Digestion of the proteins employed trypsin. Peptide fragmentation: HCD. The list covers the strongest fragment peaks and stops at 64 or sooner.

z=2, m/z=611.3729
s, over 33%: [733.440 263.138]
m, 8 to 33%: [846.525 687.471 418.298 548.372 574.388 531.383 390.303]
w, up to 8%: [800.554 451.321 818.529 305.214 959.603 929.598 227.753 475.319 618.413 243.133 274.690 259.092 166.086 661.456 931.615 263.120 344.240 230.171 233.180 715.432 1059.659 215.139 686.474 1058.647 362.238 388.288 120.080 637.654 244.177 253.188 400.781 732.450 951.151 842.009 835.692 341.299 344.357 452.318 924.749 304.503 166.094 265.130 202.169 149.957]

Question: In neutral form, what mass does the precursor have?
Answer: 1220.731 Da, found by subtracting 1.00728 from the m/z and multiplying the difference by 2.

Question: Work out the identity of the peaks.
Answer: 733.440 (b4), 263.138 (y2), 846.525 (b5), 418.298 (b1), 531.383 (b2), 390.303 (a1), 818.529 (a5), 305.214 (intact tag), 959.603 (b6), 618.413 (b3), 166.086 (y1), 931.615 (a6), 715.432 (b4-H2O), 120.080 (Imm-F)

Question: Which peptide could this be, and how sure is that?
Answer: [TMTpro]-ILSDLLPF (secure)

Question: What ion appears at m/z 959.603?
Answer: m/z 959.603: b6, the first 6 residues (ILSDLL), charge 1+.